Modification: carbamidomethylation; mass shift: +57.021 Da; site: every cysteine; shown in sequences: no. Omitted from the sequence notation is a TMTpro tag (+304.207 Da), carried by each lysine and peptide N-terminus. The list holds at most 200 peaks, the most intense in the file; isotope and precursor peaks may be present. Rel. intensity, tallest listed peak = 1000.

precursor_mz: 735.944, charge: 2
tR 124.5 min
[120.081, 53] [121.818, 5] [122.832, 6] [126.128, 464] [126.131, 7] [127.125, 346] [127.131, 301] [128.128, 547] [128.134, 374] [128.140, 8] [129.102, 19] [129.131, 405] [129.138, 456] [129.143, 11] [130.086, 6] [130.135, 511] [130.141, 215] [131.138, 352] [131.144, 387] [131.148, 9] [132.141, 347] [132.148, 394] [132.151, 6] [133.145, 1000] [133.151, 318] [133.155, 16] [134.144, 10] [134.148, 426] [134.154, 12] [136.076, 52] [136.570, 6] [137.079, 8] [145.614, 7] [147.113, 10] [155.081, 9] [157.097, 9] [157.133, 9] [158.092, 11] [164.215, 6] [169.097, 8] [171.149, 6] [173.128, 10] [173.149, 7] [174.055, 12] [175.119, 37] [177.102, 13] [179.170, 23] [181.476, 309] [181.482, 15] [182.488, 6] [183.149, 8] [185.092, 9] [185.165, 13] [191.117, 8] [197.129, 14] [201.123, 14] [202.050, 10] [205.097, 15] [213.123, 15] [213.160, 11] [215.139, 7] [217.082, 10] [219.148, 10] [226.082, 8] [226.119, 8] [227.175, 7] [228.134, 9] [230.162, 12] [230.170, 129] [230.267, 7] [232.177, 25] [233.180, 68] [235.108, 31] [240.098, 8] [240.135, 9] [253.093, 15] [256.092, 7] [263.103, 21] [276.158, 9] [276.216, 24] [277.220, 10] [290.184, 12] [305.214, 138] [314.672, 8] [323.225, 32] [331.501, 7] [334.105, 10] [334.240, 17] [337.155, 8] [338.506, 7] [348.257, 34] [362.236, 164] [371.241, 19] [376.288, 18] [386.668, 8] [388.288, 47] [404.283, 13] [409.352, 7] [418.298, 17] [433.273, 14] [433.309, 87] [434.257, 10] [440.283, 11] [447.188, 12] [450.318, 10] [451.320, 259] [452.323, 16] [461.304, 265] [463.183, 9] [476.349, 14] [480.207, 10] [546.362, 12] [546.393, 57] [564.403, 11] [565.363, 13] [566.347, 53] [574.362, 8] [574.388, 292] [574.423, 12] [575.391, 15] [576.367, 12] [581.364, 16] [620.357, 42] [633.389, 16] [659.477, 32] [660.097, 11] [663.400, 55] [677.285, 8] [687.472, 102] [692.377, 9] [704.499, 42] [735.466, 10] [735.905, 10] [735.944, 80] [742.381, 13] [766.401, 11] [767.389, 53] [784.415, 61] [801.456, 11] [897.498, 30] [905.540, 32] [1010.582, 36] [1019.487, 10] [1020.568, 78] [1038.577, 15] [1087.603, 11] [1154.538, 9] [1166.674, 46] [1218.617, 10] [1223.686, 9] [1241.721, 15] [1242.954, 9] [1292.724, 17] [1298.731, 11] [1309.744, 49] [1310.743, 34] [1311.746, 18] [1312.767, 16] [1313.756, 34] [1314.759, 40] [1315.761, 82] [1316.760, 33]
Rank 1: GVLLW[+31.9898]DK (0.90)
Modifications: dioxidation on W5
Chemical formula: C56[13C]14H113N11[15N]4O18
Explained intensity: 80%
Cleavages seen: 6 of 6
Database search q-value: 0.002
Order not fixed by the main ion series: none
Ion assignments: y1 = 451.320 | y2 = 566.347 | y3 = 784.415 | y4 = 897.498 | y5 = 1010.582 | b1 = 362.236 | b2 = 461.304 | b3 = 574.388 | b4 = 687.472 | b5 = 905.540 | b6 = 1020.568 | y3-H2O = 766.401 | y3-NH3 = 767.389 | a1 = 334.240 | a2 = 433.309 | a3 = 546.393 | a4 = 659.477 | parent(2+) = 735.944 | internal VL-CO = 185.165 | internal VL = 213.160 | internal LL = 227.175 | internal W[+31.9898]D = 334.105 | internal LW[+31.9898]D = 447.188 | tag ion = 305.214 | tag reporter = 126.128 | tag reporter = 126.131 | tag reporter = 127.125 | tag reporter = 127.131 | tag reporter = 128.128 | tag reporter = 128.134 | tag reporter = 128.140 | tag reporter = 129.131 | tag reporter = 129.138 | tag reporter = 129.143 | tag reporter = 130.135 | tag reporter = 130.141 | tag reporter = 131.138 | tag reporter = 131.144 | tag reporter = 131.148 | tag reporter = 132.141 | tag reporter = 132.148 | tag reporter = 132.151 | tag reporter = 133.145 | tag reporter = 133.151 | tag reporter = 133.155 | tag reporter = 134.144 | tag reporter = 134.148 | tag reporter = 134.154 | y1 13C = 452.323 | b3 13C = 575.391

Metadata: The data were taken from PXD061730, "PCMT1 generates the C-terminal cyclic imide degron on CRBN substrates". Species in the dataset: Homo sapiens and Mus musculus. The sample: run type: fraction series; material: hippocampus; tmt channels: wild type and Crbn knockout mice (4 each); fraction: 4. Protease: trypsin. The spectra come from Orbitrap Eclipse, and fragmentation was by HCD.